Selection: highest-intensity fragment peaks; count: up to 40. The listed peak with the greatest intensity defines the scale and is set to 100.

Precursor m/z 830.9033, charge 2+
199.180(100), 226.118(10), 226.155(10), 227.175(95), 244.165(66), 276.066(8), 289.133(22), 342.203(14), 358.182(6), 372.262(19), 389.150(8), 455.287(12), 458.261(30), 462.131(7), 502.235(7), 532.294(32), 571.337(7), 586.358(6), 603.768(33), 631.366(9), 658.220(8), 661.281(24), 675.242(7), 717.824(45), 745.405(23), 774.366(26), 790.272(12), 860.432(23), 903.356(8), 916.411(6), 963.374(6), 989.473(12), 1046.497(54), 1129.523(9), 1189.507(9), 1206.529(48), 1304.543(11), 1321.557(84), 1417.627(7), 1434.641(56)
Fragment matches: y2 +PK (244.165); y3 +K (372.262); y4 +C[+57.0215] (532.294); y5 +V (631.366); y6 +N (745.405); y7 +D (860.432); y8 +E (989.473); y9 +G (1046.497); y10 +C[+57.0215] (1206.529); y10^2+ (603.768); y11 +D (1321.557); y11^2+ (661.281); y12 +L (1434.641); y12^2+ (717.824); y13^2+ +L (774.366); b2 +IL (227.175); b4 +LD (455.287); b8 (916.411); b10 +NV (1129.523); y2-18 (226.155); y10-17 (1189.507); a2 (199.180); internal DC[+57.0215] (276.066); internal C[+57.0215]K (289.133); internal LLD (342.203); internal LDC[+57.0215] (389.150); internal DC[+57.0215]GE (462.131); internal LLDC[+57.0215] (502.235)
Proposed sequence: ILLDC[+57.0215]GEDNVC[+57.0215]KPK
ID confidence: confident
Modified residues: carbamidomethylation on C5 and carbamidomethylation on C11
Precursor mass error: -2.4 ppm
Share of listed intensity explained: 88%
Bonds covered: 12 of 13
From protein: Integrin alpha-V (ITGAV, P06756)
Protein positions: 622-635
Organism: Homo sapiens
Peptide ends: one end was not made by the enzyme
Residues the ladder does not order: P13-K14

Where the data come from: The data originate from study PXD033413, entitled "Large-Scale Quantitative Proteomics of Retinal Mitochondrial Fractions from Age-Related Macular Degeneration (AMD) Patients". Origin (species): Homo sapiens. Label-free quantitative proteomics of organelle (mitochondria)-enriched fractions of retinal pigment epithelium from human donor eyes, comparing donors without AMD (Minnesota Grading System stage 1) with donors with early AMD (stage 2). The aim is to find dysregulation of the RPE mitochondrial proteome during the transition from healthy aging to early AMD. Conditions of this sample: material: retinal pigment epithelium, organelle-enriched fraction; clinical group: no AMD (Minnesota Grading System stage 1). Protein digestion was performed with trypsin. Data were collected on Orbitrap Fusion Lumos.